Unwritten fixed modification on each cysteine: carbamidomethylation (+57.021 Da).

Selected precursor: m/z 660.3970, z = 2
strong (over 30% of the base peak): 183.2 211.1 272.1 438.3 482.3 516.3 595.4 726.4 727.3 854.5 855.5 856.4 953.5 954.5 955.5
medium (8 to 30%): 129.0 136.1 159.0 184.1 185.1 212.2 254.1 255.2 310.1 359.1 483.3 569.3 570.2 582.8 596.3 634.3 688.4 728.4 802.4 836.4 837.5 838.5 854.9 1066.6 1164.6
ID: GVPIVQMLPIPR
Confidence: confident, 99%
Modified residues: none; Elemental formula: C61H106N16O14S; Monoisotopic mass: 1318.7795 Da; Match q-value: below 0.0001; Protein match: DNA gyrase subunit A (gyrA, Q10X34); Observed mass: 1318.779 Da
Fragment ions: a2 129.0, b3 254.1, y2-NH3 255.2, y2 272.1, a5 438.3, y4 482.3, y4 isotope 483.3, y10 2+ 582.8, y5 595.4, y5 isotope 596.3, y6 726.4, y7-H2O 836.4, y7-NH3 837.5, b8 838.5, y7 854.5, y8 953.5, y9 1066.6

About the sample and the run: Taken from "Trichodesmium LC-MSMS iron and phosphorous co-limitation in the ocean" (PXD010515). The sample analysed here came from Trichodesmium erythraeum IMS101. Conditions of this sample: strain: IMS101. The proteins underwent trypsin digestion. Measured on Orbitrap Fusion. Low-resolution MS/MS; allow 0.5 m/z on fragment masses.